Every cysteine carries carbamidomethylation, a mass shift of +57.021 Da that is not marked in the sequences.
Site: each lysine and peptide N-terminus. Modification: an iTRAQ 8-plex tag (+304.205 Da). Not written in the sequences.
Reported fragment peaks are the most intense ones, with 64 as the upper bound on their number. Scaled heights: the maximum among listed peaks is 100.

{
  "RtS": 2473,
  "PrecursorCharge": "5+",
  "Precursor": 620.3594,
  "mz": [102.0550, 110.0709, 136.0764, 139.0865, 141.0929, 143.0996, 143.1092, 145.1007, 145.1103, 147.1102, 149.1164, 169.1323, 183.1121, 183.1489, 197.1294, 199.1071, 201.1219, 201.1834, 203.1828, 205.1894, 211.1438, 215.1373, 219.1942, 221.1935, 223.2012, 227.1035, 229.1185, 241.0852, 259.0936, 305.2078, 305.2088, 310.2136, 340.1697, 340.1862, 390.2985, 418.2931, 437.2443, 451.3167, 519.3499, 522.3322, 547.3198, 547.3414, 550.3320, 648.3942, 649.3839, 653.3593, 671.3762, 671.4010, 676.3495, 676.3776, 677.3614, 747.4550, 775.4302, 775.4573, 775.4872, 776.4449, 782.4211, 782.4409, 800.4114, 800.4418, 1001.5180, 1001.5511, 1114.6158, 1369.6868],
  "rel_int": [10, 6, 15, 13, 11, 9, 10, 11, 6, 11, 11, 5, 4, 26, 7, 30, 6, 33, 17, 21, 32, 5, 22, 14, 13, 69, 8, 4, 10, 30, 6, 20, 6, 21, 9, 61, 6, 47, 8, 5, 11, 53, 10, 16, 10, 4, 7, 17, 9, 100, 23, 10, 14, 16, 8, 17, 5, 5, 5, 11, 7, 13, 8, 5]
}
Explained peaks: 451.3167 y1 +K | 671.4010 y3 +GY | 800.4418 y4 +E | 418.2931 b1 +I | 547.3414 b2 +E | 676.3776 b3 +E | 775.4573 b4 +V | 1001.5511 b6 +PE | 1114.6158 b7 +L | 782.4409 y4-H2O | 390.2985 a1 | 519.3499 a2 | 648.3942 a3 | 747.4550 a4 | 310.2136 PLV internal | 340.1862 PEL internal | 776.4449 VEDK internal | 102.0550 E immonium | 136.0764 Y immonium
Peptide candidates:
- IEEVPELPLVVEDKVEGYK	99%
Modifications: only the fixed ones
Monoisotopic mass: 3096.7726 Da
Error: -3.9 ppm
Intensity explained: 44%
Backbone bonds with an ion: 9 of 18

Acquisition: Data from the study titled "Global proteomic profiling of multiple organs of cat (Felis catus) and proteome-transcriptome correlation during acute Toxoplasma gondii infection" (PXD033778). Organism: Felis catus. Conditions of this sample: time: 7 days post-infection. Cleaved with trypsin. Mass spectrometer: TripleTOF 5600.